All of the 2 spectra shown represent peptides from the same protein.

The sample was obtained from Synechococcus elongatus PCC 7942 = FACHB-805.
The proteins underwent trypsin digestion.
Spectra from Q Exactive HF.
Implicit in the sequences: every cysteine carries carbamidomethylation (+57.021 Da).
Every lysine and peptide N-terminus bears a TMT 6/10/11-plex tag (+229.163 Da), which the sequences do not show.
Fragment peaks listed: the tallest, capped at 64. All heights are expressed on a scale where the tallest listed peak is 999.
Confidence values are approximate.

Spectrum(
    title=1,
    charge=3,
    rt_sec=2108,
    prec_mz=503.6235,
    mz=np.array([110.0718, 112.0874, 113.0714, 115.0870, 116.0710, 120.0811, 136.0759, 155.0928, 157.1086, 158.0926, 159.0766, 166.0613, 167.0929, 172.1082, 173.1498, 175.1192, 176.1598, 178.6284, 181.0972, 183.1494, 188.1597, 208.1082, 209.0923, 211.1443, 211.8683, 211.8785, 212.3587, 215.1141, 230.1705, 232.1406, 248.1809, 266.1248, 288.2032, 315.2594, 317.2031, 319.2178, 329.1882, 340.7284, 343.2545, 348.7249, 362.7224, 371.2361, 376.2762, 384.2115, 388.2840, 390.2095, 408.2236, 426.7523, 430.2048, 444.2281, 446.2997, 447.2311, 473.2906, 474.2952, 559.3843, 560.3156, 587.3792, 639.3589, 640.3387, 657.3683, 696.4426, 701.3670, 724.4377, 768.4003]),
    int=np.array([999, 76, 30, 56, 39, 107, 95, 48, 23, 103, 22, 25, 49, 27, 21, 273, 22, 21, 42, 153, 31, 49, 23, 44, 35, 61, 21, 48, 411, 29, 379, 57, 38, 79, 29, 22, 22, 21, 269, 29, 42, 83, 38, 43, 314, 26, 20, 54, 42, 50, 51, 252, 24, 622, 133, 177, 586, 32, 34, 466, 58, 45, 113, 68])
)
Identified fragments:
mz,ion
175.12,y1 +R
232.14,y2 +G
390.21,y4 +GT
447.23,y5 +G
560.32,y6 +L
657.37,y7 +P
329.19,y7 2+
343.25,b1 +I
474.30,b2 +M
587.38,b3 +I
724.44,b4 +H
362.72,b4 2+
426.75,b5 2+ +Q
157.11,y1-H2O
158.09,y1-NH3
215.11,y2-NH3
430.20,y5-NH3
640.34,y7-NH3
768.40,y8-NH3
384.21,y8-H2O 2+
315.26,a1
446.30,a2
559.38,a3
696.44,a4
159.08,internal GT
183.15,internal PL-CO
211.14,internal PL
266.12,internal HQ
110.07,imm(H)
112.09,imm(R-NH3)
230.17,cleaved tag
Peptide: IMIHQPLGGTGR [99%]

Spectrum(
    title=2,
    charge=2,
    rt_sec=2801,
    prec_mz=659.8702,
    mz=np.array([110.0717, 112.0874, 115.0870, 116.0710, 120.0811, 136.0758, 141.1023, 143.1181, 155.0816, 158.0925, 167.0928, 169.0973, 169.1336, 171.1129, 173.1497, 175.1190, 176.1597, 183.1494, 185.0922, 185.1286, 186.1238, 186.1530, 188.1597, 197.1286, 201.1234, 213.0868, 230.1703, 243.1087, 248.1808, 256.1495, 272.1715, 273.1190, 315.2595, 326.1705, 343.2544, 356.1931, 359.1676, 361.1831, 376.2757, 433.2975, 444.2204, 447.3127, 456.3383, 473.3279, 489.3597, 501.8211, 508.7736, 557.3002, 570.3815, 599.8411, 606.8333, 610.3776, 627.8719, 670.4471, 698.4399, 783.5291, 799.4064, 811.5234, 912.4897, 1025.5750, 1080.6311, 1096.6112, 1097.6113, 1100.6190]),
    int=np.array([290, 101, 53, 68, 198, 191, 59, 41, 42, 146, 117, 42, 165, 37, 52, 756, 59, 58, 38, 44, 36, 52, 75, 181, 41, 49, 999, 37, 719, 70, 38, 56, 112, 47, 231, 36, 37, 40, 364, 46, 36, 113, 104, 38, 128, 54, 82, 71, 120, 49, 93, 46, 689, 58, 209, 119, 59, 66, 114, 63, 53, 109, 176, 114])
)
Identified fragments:
mz,ion
175.12,y1 +R
361.18,y3 +AD
343.25,b1 +L
456.34,b2 +L
570.38,b3 +N
698.44,b4 +Q
811.52,b5 +I
158.09,y1-NH3
273.12,y2-NH3
444.22,y4-CH4SO
557.30,y5-CH4SO
799.41,y7-CH4SO
912.49,y8-CH4SO
1080.63,b8-CH4SO
315.26,a1
670.45,a4
783.53,a5
627.87,prec-CH4SO 2+
356.19,internal LNQ
112.09,imm(R-NH3)
230.17,cleaved tag
Peptide: LLNQIM(ox)ADR [99%]

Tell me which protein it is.
ATP-dependent Clp protease proteolytic subunit 3 (clpP3, Q9L4P3).

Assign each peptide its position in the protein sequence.
IMIHQPLGGTGR (123-134), LLNQIMADR (153-161).

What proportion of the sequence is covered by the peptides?
Together they cover 21 out of 199 residues (11%).